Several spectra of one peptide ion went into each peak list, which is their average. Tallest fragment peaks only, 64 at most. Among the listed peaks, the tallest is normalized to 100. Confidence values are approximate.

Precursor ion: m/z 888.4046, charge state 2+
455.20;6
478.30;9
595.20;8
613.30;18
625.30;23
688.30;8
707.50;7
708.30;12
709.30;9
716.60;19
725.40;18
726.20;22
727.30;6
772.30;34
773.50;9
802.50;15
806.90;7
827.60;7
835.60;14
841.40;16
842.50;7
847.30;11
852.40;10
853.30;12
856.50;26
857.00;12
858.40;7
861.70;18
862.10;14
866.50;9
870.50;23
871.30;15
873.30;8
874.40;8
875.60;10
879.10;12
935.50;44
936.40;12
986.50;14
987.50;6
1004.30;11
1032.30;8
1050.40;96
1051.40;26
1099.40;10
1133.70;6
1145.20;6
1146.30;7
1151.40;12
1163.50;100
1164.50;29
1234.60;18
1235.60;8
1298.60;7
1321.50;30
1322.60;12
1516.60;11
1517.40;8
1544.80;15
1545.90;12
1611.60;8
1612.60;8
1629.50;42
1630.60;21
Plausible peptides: {"YYQSALDYFM(+15.99)M(+15.99)ALK": "99%"}
PTMs: oxidation on M10 and oxidation on M11; Elemental formula: C82H118N16O24S2; Bonds covered: 12 of 13; Source protein: Suppressor protein of bem1/bed5 double mutants (vps4, Q09803); Location: 32-45
Assigned peaks: 455.20 b3 | 478.30 y4 | 595.20 b5-H2O | 613.30 b5 | 625.30 y5 | 708.30 b6-H2O | 725.40 y12^2+ | 726.20 b6 | 727.30 b6 iso1 | 772.30 y6 | 806.90 y13^2+ | 841.40 b7 | 842.50 b7 iso1 | 935.50 y7 | 936.40 y7 iso1 | 986.50 b8-H2O | 1004.30 b8 | 1032.30 y8-H2O | 1050.40 y8 | 1051.40 y8 iso1 | 1133.70 b9-H2O | 1146.30 y9-NH3 | 1151.40 b9 | 1163.50 y9 | 1164.50 y9 iso1 | 1234.60 y10 | 1235.60 y10 iso1 | 1298.60 b10 | 1321.50 y11 | 1322.60 y11 iso1 | 1516.60 b12 | 1517.40 b12 iso1 | 1611.60 b13-H2O | 1629.50 b13 | 1630.60 b13 iso1

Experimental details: Taxonomy: Schizosaccharomyces pombe. Fragmentation type: CID. Fragment m/z values are accurate only to about 0.5.